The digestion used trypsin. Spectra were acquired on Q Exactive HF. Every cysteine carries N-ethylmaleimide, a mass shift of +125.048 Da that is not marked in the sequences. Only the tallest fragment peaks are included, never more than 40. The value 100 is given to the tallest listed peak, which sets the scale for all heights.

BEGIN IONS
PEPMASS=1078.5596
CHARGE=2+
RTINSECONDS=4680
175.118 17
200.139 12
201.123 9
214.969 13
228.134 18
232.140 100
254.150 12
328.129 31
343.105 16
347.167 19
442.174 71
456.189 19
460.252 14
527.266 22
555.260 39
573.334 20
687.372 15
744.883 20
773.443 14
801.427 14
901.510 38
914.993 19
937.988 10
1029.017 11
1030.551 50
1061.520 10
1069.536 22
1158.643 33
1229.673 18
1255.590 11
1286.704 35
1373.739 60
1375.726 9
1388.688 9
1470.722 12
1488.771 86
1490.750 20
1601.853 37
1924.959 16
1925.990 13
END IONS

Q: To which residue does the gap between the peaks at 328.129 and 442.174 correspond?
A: Gap of 114.045 observed, consistent with residue mass 114.043 for asparagine (N).

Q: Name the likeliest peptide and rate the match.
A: {"VCNLIDSGAKEGASILLDGR": "very strong, 99%"}

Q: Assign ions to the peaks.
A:
ion	m/z
y2	232.140
y15	1488.771
b3	442.174
y14	1373.739
y10	1030.551
b4	555.260
y9	901.510
y16	1601.853
y13	1286.704
y11	1158.643
b2	328.129
a4	527.266
p-18^2	1069.536
y15^2	744.883
y5	573.334
CNL internal	456.189
y3	347.167
y18^2	914.993
NL internal	228.134
y12	1229.673
y1	175.118
CN internal	343.105
b18	1924.959
y14^2	687.372
y7	773.443
y16^2	801.427
y4	460.252
AK internal	200.139
b11	1255.590
y19^2	1029.017
SI internal	201.123

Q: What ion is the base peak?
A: At m/z 232.140: y2, corresponding to the last 2 residues (GR), charge 1+.

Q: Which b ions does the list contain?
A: b2, b3, b4, b11 and b18.

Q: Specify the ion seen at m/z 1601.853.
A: Ion: y16. m/z: 1601.853. Corresponds to the last 16 residues (IDSGAKEGASILLDGR), charge 1+.